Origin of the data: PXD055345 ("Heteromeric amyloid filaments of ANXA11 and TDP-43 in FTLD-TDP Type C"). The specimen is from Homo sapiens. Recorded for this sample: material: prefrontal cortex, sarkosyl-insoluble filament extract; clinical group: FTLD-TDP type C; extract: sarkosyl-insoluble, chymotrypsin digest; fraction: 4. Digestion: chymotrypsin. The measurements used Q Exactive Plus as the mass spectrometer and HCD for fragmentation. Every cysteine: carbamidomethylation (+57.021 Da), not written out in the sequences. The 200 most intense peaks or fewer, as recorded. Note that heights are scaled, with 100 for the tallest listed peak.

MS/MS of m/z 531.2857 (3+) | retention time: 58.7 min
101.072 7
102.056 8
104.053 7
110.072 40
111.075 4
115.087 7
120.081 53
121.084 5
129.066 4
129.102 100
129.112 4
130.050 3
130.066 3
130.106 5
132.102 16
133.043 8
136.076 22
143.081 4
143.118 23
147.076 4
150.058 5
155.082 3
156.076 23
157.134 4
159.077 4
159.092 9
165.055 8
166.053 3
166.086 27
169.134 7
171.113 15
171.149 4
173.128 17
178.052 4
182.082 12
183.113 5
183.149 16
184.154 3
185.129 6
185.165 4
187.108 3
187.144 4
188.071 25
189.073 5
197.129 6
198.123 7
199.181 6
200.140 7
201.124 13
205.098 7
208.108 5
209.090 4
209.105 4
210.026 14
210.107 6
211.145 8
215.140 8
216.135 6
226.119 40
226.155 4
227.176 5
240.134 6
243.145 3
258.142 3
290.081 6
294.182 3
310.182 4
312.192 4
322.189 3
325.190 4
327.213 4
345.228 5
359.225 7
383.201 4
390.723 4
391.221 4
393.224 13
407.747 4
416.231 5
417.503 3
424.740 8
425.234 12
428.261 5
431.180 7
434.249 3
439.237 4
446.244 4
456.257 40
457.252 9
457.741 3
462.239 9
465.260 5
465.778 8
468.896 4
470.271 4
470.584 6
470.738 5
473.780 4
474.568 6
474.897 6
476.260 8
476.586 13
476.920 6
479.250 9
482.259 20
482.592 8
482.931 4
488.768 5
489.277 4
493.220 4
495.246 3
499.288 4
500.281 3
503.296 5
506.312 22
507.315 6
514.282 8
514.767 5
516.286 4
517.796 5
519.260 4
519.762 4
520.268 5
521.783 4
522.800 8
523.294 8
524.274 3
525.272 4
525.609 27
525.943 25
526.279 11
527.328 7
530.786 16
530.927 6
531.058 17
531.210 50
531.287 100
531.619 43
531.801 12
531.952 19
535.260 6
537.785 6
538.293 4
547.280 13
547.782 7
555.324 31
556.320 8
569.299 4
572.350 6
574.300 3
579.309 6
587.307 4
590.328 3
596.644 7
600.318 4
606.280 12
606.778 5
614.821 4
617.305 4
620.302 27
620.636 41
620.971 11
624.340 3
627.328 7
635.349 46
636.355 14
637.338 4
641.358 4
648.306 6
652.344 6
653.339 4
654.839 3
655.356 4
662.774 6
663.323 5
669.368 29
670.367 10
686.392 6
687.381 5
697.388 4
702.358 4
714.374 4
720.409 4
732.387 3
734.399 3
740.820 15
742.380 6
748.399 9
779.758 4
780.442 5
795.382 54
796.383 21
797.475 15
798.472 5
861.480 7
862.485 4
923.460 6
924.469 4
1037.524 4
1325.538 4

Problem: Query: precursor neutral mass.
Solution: 1590.835 Da, where the mass equals 3 times (m/z − 1.00728).

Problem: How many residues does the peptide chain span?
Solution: 13 residues.

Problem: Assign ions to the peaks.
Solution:
166.086 → y1
322.189 → y2
393.224 → y3
506.312 → y4
635.349 → y5
795.382 → y6
462.239 → y7++
1037.524 → y8
519.260 → y8++
327.213 → b3
456.257 → b4
555.324 → b5
669.368 → b6
479.250 → b8++
600.318 → b10++
489.277 → y4-NH3
538.293 → b5-NH3
652.344 → b6-NH3
780.442 → b7-NH3
390.723 → b7-NH3++
470.738 → b8-NH3++
535.260 → b9-NH3++
129.112 → a1
428.261 → a4
527.328 → a5
525.609 → precursor-NH3+++
531.287 → precursor+++
470.271 → int. EIAR
102.056 → imm. E
120.081 → imm. F
133.043 → imm. C(cam)
121.084 → imm. F iso1
507.315 → y4 iso1
519.762 → y8++ iso1
525.943 → precursor-NH3+++ iso1
526.279 → precursor-NH3+++ iso2
531.619 → precursor+++ iso1
531.952 → precursor+++ iso2
636.355 → y5 iso1
670.367 → b6 iso1
796.383 → y6 iso1

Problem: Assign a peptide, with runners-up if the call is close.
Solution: {"RGLEVNKCEIARF": "99%"}

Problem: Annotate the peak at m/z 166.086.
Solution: That's y1 at m/z 166.086, in other words the last residue (F), charge 1+.

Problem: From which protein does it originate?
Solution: Coronin-1A (CORO1A, P31146), residues 325 to 337.

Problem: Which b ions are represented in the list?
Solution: b3, b4, b5, b6, b8 and b10.

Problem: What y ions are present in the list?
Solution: y1, y2, y3, y4, y5, y6, y7 and y8.